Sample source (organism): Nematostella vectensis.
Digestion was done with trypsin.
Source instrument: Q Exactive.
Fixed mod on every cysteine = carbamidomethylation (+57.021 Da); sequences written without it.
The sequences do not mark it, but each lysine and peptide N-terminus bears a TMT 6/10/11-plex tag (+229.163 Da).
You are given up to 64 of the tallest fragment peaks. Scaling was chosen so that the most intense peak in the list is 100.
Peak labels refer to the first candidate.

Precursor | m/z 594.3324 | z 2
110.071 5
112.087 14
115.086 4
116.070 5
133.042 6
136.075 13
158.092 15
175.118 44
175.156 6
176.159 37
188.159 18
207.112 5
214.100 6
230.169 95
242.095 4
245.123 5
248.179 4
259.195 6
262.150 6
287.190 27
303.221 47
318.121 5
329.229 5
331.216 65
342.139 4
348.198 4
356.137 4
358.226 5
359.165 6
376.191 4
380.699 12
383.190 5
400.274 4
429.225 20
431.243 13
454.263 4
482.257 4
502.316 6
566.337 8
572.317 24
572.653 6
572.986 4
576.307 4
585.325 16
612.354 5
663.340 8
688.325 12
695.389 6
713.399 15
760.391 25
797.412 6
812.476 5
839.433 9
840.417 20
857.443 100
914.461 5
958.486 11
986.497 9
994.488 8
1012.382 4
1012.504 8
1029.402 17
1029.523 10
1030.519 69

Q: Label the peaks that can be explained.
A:
  112.09 imm(R-NH3)
  158.09 y1-NH3
  175.12 y1
  230.17 whole tag
  245.12 y2-NH3
  262.15 y2
  303.22 a1
  331.22 b1
  359.17 y3-NH3
  376.19 y3
  380.70 y7^2
  383.19 PPST internal
  400.27 a2
  429.23 y8^2
  482.26 PPSTV internal
  576.31 y5
  585.33 p-H2O^2
  612.35 b4
  663.34 y6
  695.39 b5-H2O
  713.40 b5
  760.39 y7
  839.43 y8-H2O
  840.42 y8-NH3
  857.44 y8

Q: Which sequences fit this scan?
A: TPPSTVNSR
Match confidence: 99%

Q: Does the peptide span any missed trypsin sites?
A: Missed cleavages: none.

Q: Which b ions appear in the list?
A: b1, b4 and b5.

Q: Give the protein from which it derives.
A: Uncharacterized protein (NEMVEDRAFT_v1g241438, A7RXV9), residues 201 to 209.

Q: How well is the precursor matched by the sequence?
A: Calculated m/z 594.3327 implies an error of -0.5 ppm.